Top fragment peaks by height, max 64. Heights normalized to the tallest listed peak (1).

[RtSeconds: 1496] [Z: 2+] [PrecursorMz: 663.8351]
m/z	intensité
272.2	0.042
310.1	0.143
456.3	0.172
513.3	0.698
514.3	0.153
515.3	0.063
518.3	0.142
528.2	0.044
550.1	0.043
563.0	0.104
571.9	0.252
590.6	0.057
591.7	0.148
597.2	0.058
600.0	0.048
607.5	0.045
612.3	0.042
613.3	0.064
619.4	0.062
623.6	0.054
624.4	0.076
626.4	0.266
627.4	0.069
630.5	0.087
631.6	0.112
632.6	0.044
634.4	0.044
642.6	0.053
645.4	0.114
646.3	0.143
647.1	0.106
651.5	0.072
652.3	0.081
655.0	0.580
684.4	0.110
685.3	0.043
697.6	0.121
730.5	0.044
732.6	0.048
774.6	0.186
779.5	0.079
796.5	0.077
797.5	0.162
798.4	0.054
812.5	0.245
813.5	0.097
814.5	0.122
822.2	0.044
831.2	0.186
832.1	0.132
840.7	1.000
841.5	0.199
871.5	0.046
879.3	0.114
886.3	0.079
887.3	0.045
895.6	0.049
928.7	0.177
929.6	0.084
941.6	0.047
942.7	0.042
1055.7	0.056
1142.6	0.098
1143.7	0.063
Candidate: LASNEN[Deamidated]ALGPSPR
Confidence in the match: confident, 99%
PTMs: deamidation on N6
Formula: C55H91N17O21
Theoretical neutral mass: 1325.6575 Da
Share of listed intensity explained: 48%
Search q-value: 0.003
Order not shown by the fragments: S3-N4, P10-R13
Fragment matches: [(456.3, "y4"), (513.3, "y5"), (514.3, "y5 isotope"), (515.3, "b5"), (563.0, "y11-H2O++"), (571.9, "y11++"), (607.5, "y12++"), (612.3, "b6-H2O"), (613.3, "b6-NH3"), (626.4, "y6"), (627.4, "y6 isotope"), (630.5, "b6"), (655.0, "precursor-H2O++"), (684.4, "b7-NH3"), (685.3, "b7-NH3 isotope"), (697.6, "y7"), (796.5, "b8-H2O"), (797.5, "b8-NH3"), (798.4, "b8-NH3 isotope"), (812.5, "y8"), (813.5, "y8 isotope"), (814.5, "b8"), (871.5, "b9"), (941.6, "y9"), (1142.6, "y11"), (1143.7, "y11 isotope")]

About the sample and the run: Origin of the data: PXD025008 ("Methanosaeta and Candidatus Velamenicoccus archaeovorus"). Experimental condition: run type: fraction series; organism: Methanosaeta and Candidatus Velamenicoccus archaeovorus (enrichment culture); material: cells; medium: methanogenic medium with limonene as carbon source; extract: 10 000 S pellet (10kS cells); fraction: gel slice 01. Protease for the digest: trypsin. For these measurements the instrument was LTQ Orbitrap Velos and fragmentation was done by CID. Expect fragment mass errors of up to 0.5 m/z.